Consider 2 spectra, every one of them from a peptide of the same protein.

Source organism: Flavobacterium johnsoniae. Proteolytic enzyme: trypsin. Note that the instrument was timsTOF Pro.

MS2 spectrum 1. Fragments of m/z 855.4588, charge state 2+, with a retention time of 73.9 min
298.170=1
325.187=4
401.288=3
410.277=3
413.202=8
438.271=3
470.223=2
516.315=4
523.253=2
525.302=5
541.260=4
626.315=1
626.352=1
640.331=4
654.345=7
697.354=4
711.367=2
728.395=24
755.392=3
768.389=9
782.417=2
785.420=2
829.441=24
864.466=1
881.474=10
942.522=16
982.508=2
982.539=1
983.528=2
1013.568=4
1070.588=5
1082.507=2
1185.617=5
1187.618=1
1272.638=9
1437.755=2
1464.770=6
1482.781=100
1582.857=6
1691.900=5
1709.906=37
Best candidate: AGVPLSDGAITPDDILR
Estimated probability: 0.99
Also possible: none found
Fragment ions: y3 401.288, y4 516.315, y6 728.395, y7 829.441, y8 942.522, y9 1013.568, y10 1070.588, y11 1185.617, y12 1272.638, y14 1482.781, b4 325.187, b5 438.271, b6 525.302, b7 640.331, b8 697.354, b9 768.389, b10 881.474, y6-NH3 711.367, y14-H2O 1464.770, y15-H2O 2+ 782.417, a5 410.277, p 1709.906, internal PLSD 413.202, internal PLSDG 470.223, internal PLSDGA 541.260

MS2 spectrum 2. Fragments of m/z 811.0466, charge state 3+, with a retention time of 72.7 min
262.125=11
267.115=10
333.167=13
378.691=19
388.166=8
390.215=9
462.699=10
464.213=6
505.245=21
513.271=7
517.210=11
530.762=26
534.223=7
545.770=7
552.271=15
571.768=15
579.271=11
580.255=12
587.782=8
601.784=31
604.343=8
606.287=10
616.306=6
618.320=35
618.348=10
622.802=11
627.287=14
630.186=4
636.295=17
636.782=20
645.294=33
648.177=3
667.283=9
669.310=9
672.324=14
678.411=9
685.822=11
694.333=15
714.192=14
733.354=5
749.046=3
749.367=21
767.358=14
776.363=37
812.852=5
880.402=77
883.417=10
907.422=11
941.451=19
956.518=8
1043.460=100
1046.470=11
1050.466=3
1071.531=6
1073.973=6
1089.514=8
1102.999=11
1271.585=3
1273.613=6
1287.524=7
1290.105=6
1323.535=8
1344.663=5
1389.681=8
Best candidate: NIREDQQGFNSVYMMLDSGAR
Estimated probability: 0.99
Also possible: none found
Fragment ions: y4 390.215, y5 505.245, y6 618.320, y7 749.367, y8 880.402, y9 1043.460, y10 2+ 571.768, b4 513.271, b6 2+ 378.691, b8 941.451, b10 2+ 601.784, b11 2+ 645.294, b13 2+ 776.363, y11-H2O 2+ 606.287, b11-H2O 1271.585, b11-H2O 2+ 636.295, b11-NH3 2+ 636.782, b12-H2O 2+ 685.822, b13-H2O 2+ 767.358, internal NSVY 464.213

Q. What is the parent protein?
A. DNA-directed RNA polymerase subunit beta' (rpoC, A5FIJ4).

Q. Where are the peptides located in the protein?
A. NIREDQQGFNSVYMMLDSGAR (720-740), AGVPLSDGAITPDDILR (1212-1228).

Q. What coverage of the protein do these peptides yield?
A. Coverage by residue: 38 of 1436 (3%).